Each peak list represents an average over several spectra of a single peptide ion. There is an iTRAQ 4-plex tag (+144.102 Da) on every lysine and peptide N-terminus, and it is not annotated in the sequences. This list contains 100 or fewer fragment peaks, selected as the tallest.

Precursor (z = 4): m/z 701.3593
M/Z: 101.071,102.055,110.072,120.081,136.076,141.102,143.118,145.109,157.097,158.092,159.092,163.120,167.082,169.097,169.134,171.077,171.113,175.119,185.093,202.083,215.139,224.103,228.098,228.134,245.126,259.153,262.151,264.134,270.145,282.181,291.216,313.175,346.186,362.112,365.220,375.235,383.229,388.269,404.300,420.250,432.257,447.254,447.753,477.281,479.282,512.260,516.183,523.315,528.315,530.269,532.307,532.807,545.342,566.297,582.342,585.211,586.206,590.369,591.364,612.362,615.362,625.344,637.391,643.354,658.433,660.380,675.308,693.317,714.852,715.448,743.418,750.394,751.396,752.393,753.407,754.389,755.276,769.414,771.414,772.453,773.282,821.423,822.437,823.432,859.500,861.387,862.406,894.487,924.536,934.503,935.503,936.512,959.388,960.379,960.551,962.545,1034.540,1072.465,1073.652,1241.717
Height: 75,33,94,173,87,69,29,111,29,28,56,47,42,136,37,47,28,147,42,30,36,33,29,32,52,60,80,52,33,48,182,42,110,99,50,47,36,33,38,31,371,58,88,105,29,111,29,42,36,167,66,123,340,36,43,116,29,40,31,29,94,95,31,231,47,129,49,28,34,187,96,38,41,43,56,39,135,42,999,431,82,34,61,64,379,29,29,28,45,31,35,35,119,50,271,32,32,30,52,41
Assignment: NSPSLQPPS(+79.97)PGSSTPALTSGGILGLSR
Posterior probability: 65%
Runners-up: NSPSLQPPSPGSST(+79.97)PALTSGGILGLSR, 20%; NSPSLQPPSPGSS(+79.97)TPALTSGGILGLSR, 10%; NSPSLQPPSPGS(+79.97)STPALTSGGILGLSR, 5%
From protein: Rho guanine nucleotide exchange factor 40 (Arhgef40, Q3UPH7)
Protein positions: 1477-1503
Fragment ions, assuming the first: y1 at 175.119; y2 at 262.151; y3 at 375.235; y4 at 432.257; y5 at 545.342; y6 at 658.433; y7 at 715.448; y9 at 859.500; y10 at 960.551; y13 at 1241.717; b1 at 259.153; b2 at 346.186; b4 at 530.269; b5 at 643.354; b6 at 771.414; y1-NH3 at 158.092; y2-NH3 at 245.126; y5-NH3 at 528.315; y13-H2O^2+ at 612.362; b4-H2O at 512.260; b5-H2O at 625.344; b6-H2O at 753.407; b6-NH3 at 754.389; b9-H3PO4 at 1034.540; a5 at 615.362; a6 at 743.418; internal PA-CO at 141.102; internal GI-CO at 143.118; internal SP-CO at 157.097; internal SP-H2O at 167.082; internal PA at 169.097; internal GI at 171.113; internal SP at 185.093; internal SGG at 202.083; internal LT at 215.139; internal GGI at 228.134; internal TPA at 270.145; internal PAL at 282.181; internal PPS(+79.97) at 362.112; internal TPAL at 383.229; internal PPS(+79.97)PG at 516.183; immonium Q at 101.071; intact tag at 145.109

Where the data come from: organism=Mus musculus. The spectra were recorded with HCD fragmentation.